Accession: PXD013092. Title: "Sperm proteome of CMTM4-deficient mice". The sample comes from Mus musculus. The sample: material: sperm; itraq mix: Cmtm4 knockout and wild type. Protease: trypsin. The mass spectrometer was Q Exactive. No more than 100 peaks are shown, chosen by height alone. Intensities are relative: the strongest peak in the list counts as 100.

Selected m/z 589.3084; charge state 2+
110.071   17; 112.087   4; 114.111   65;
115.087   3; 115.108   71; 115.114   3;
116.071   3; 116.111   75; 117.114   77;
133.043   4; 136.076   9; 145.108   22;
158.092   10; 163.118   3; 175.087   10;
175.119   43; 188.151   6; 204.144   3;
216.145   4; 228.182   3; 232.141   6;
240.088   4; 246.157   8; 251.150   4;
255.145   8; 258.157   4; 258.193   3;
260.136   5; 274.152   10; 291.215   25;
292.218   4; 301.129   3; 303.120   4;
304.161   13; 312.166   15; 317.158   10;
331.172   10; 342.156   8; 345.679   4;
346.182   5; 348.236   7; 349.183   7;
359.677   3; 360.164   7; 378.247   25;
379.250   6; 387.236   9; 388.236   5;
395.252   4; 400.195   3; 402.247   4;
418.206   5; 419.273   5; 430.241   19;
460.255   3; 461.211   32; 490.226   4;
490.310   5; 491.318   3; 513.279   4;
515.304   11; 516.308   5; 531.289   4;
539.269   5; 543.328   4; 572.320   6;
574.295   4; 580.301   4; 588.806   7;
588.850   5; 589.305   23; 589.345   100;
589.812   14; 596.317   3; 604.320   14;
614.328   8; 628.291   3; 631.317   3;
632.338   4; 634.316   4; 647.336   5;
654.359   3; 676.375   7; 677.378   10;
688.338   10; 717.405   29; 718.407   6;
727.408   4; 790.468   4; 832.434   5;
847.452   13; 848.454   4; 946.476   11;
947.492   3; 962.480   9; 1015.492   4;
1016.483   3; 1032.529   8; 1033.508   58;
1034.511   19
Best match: [+144.1021]-ADSLTIEER
How sure: high
Chemical formula: C46[13C]3H84N13[15N]O19
Theoretical neutral mass: 1176.6108 Da
Precursor error: -7.3 ppm
Cleavages seen: 7 of 8
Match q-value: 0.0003
From protein: Septin-9 (Septin12, A0A2R8VJU7)
Precursor neutral mass: 1176.602 Da
Peak assignments: 175.12 is y1; 304.16 is y2; 647.34 is y5; 847.45 is y7; 962.48 is y8; 216.15 is b1; 331.17 is b2; 418.21 is b3; 531.29 is b4; 632.34 is b5; 158.09 is y1-NH3; 400.20 is b3-H2O; 513.28 is b4-H2O; 614.33 is b5-H2O; 727.41 is b6-H2O; 188.15 is a1; 112.09 is imm. R-NH3; 145.11 is whole tag; 114.11 is reporter; 115.11 is reporter; 115.11 is reporter; 116.11 is reporter; 117.11 is reporter; 848.45 is y7 isotope